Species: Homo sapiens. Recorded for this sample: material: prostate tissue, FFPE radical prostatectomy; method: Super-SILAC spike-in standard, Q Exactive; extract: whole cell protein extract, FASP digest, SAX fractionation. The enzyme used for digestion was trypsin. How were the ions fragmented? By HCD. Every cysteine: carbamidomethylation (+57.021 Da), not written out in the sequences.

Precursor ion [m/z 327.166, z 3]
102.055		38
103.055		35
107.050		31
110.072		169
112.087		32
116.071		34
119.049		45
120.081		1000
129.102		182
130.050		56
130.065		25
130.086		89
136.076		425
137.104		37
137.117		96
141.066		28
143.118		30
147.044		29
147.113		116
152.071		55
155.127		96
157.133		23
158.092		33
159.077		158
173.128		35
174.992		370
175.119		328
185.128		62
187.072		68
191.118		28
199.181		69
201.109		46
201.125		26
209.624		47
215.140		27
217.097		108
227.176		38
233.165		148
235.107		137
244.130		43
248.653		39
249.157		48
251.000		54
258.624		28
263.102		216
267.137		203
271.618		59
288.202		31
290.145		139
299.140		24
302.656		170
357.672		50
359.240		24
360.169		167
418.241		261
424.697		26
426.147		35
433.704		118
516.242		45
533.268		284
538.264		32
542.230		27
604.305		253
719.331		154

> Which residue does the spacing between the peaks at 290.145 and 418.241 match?
Gap of 128.096 observed, consistent with residue mass 128.095 for lysine (K).

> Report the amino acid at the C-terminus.
Arginine (R).

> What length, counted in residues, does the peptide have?
8 residues in total.

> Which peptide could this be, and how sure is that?
LFDAN[Deamidated]KDR (99%)

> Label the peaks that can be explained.
175.119 y1; 290.145 y2; 418.241 y3; 209.624 y3^2; 533.268 y4; 267.137 y4^2; 604.305 y5; 302.656 y5^2; 719.331 y6; 360.169 y6^2; 433.704 y7^2; 158.092 y1-NH3; 201.109 y3-NH3^2; 516.242 y4-NH3; 258.624 y4-NH3^2; 424.697 y7-H2O^2; 233.165 a2; 159.077 internal-DA-CO; 187.072 internal-DA; 235.107 internal-FD-CO; 244.130 internal-N[Deamidated]K; 263.102 internal-FD; 112.087 immonium R-NH3; 120.081 immonium F

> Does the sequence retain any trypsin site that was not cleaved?
Yes, 1; the enzyme did not cut after K6.

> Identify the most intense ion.
The ion at m/z 120.081 is immonium F, corresponding to the immonium ion of phenylalanine.

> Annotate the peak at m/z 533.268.
Assignment for m/z 533.268: y4, i.e. the last 4 residues (NKDR), charge 1+.